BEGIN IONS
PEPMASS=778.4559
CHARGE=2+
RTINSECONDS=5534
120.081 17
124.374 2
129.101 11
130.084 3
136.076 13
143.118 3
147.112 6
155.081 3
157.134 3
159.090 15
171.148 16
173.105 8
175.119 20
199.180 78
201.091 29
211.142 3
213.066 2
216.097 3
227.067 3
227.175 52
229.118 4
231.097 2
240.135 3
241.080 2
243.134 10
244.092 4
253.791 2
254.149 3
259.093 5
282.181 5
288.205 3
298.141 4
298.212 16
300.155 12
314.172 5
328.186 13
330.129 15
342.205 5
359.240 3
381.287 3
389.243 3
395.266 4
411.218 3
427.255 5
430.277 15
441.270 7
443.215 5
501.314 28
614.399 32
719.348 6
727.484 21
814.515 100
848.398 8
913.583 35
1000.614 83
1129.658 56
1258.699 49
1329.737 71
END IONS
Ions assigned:
175.119  y_1 +R
288.205  y_2 +L
359.240  y_3 +A
430.277  y_4 +A
501.314  y_5 +A
614.399  y_6 +L
727.484  y_7 +L
814.515  y_8 +S
913.583  y_9 +V
1000.614  y_10 +S
1129.658  y_11 +E
1258.699  y_12 +E
1329.737  y_13 +A
227.175  b_2 +LI
298.212  b_3 +A
427.255  b_4 +E
199.180  a_2
231.097  int EE-CO
241.080  int EE-H2O
259.093  int EE
314.172  int IAE
330.129  int AEE
443.215  int IAEE
Plausible peptides:
1. LIAEESVSLLAAALR (99%)
Chemical formula: C69H122N18O22
Calculated mass: 1554.8981 Da
Intensity explained: 75%
Backbone bonds with an ion: 13 of 14
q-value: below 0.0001
From protein: Monofunctional C1-tetrahydrofolate synthase, mitochondrial (Mthfd1l, Q3V3R1)
Organism: Mus musculus
Order not fixed by the main ion series: none

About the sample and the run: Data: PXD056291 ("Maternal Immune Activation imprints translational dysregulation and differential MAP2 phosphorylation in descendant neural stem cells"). The material is from Mus musculus. Sample conditions: material: neural stem cell line from fetal forebrain. The sample was digested using trypsin. Mass spectrometer: Q Exactive.